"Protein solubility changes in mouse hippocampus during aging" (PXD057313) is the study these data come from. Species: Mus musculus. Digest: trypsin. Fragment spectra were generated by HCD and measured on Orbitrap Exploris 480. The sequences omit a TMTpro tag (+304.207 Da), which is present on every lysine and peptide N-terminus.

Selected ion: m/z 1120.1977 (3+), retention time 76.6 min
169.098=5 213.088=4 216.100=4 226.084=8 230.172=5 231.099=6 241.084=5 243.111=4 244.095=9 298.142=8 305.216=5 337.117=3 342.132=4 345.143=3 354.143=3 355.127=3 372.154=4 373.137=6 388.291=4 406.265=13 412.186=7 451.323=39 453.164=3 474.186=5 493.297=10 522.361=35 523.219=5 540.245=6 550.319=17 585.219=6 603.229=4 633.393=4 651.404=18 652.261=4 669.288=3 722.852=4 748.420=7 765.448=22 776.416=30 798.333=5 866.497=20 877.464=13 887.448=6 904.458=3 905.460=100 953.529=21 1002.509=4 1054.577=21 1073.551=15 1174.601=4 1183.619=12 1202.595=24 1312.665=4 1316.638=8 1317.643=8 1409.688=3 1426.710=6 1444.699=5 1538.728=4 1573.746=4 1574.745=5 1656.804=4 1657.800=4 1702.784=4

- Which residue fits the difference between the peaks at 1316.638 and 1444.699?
  A residue mass of 128.059, that of glutamine (Q), matches the observed gap of 128.061.

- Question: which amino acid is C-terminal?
  The residue is lysine (K).

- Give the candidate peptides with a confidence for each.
  TSGPEEPAENQEETENEETSTNEAK - 99%

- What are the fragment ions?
  905.46 -> b6, 451.32 -> y1, 522.36 -> y2, 776.42 -> b5, 1202.60 -> b9, 765.45 -> y4, 953.53 -> y6, 1054.58 -> y7, 866.50 -> y5, 651.40 -> y3, 550.32 -> b3, 1073.55 -> b8, 406.27 -> b1, 877.46 -> a6, 1183.62 -> y8, 493.30 -> b2, 244.10 -> int EN, 298.14 -> int EPA, 226.08 -> int EN-H2O, 1317.64 -> b10 isotope, 1316.64 -> b10, 748.42 -> y4-NH3, 412.19 -> int PAEN, 540.25 -> int PAENQ, 1426.71 -> y10, 887.45 -> b6-H2O, 231.10 -> int ET, 373.14 -> int ENE, 169.10 -> int PA, 1444.70 -> b11, 1574.75 -> b12 isotope, 305.22 -> intact tag, 474.19 -> int ETEN, 1002.51 -> b7, 1312.67 -> y9, 1573.75 -> b12, 633.39 -> y3-H2O, 243.11 -> int NQ, 1657.80 -> y12 isotope, 372.15 -> int ENQ, 1702.78 -> b13, 213.09 -> int ET-H2O, 216.10 -> int TN, 1538.73 -> y11-NH3, 1174.60 -> a9, 1656.80 -> y12, 355.13 -> int ENE-H2O, 669.29 -> int PAENQE, 354.14 -> int ENQ-H2O, 1409.69 -> y10-NH3, 345.14 -> int TEN

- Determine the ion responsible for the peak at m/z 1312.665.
  That peak, m/z 1312.665, is y9: the last 9 residues (EETSTNEAK), charge 1+.